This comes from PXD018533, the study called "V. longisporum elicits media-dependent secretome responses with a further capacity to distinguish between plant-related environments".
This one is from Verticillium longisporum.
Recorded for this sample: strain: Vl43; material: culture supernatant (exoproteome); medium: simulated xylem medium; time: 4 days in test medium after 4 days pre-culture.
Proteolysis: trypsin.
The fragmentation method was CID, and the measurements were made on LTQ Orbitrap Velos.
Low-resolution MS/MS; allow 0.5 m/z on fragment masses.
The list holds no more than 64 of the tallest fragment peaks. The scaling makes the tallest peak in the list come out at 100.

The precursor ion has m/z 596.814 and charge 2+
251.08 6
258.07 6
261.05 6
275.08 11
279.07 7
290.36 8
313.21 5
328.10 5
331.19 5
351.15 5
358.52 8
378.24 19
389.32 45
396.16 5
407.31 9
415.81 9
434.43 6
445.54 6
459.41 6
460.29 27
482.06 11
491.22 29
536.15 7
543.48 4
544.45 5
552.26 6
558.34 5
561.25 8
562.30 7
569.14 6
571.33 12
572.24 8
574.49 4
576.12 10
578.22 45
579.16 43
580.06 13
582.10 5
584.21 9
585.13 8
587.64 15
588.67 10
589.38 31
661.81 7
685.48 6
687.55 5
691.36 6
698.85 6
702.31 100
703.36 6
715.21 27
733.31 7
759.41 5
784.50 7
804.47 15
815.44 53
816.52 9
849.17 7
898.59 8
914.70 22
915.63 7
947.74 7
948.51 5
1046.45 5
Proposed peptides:
#1 YDVIIEANQK - 0.99
Monoisotopic mass: 1191.6136 Da; Bonds covered: 8 of 9; Measured neutral mass: 1191.613 Da
Assigned peaks: 251.08 -> a2, 261.05 -> b2-H2O, 275.08 -> y2, 279.07 -> b2, 378.24 -> b3, 389.32 -> y3, 460.29 -> y4, 491.22 -> b4, 571.33 -> y5-H2O, 587.64 -> precursor-H2O++, 589.38 -> y5, 685.48 -> y6-NH3, 702.31 -> y6, 703.36 -> y6 isotope, 733.31 -> b6, 804.47 -> b7, 815.44 -> y7, 816.52 -> y7 isotope, 914.70 -> y8, 915.63 -> y8 isotope, 1046.45 -> b9